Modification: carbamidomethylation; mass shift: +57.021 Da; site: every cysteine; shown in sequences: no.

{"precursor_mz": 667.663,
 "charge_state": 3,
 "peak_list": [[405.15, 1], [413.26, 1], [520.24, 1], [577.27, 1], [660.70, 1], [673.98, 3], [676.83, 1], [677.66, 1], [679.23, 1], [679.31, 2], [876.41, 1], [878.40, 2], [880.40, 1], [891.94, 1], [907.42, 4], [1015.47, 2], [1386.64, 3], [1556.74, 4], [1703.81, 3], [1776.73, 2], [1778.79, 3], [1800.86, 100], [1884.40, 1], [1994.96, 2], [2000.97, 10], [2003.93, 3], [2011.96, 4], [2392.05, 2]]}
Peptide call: TVPFGIAYHHSGLTSEER
Confidence: fairly high
Molecular formula: C89H133N25O28
Theoretical neutral mass: 1999.9752 Da
Bond coverage: 6 of 17
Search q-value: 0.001
Residues whose order the peaks leave open: T1-V2, G5-I6, A7-H9, H10-T14, S15-R18
What each peak is: y16 1800.86 | parent 2000.97 | y14 1556.74 | y12 1386.64 | y15 1703.81 | y9 1015.47 | y4 520.24 | y16-H2O²⁺ 891.94

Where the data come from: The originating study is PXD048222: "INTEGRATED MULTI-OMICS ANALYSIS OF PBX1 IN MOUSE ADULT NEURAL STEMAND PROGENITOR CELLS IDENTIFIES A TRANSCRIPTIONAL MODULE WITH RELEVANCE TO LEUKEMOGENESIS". In terms of species, the sample is from Mus musculus. Protein digestion was performed with trypsin. Note that the instrument was timsTOF Pro 2. Peaks come from MaxQuant's processed lists, in which most multiply charged fragments are given as 1+.